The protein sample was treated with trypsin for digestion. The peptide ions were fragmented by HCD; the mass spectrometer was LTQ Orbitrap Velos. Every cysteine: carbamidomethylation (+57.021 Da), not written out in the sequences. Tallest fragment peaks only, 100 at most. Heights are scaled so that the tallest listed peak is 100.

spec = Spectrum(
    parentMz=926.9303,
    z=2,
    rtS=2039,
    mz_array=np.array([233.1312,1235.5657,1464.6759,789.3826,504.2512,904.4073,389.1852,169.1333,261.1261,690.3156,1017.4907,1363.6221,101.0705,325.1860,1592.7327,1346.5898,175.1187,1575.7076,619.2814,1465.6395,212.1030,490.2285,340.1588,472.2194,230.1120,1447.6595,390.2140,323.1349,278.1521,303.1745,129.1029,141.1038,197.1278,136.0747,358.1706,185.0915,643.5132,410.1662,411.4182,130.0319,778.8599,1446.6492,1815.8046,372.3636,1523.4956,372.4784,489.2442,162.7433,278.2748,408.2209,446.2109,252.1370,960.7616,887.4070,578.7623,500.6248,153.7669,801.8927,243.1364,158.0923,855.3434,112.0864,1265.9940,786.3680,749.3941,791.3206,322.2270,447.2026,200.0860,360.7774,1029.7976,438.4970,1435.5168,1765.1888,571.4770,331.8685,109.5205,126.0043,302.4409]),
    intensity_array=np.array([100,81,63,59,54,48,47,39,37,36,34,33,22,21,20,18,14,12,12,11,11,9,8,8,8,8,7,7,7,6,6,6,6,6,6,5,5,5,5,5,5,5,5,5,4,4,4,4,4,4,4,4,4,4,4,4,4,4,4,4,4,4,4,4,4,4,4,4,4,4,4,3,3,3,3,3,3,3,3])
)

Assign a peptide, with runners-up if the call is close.
M[Oxidation]IQTQSMLDVADNSGAR 99%

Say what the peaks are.
175.12: y1
303.17: y3
390.21: y4
504.25: y5
619.28: y6
690.32: y7
789.38: y8
904.41: y9
1017.49: y10
1235.57: y12
1363.62: y13
1464.68: y14
1592.73: y15
261.13: b2
389.19: b3
490.23: b4
158.09: y1-NH3
1346.59: y13-NH3
1447.66: y14-NH3
1575.71: y15-NH3
197.13: b2-CH4SO
325.19: b3-CH4SO
472.22: b4-H2O
233.13: a2
212.10: int. QT-H2O
230.11: int. QT
340.16: int. QTQ-H2O
358.17: int. QTQ
101.07: immonium Q
112.09: immonium R-NH3

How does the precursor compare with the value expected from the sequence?
Taking 926.9300 as the calculated m/z, the error equals +0.3 ppm.

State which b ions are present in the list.
b2, b3 and b4.

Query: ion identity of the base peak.
m/z 233.1312, ion a2, the first 2 residues (MI), charge 1+, minus CO.

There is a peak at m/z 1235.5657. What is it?
The m/z 1235.5657 peak is y12, meaning the last 12 residues (SMLDVADNSGAR), charge 1+.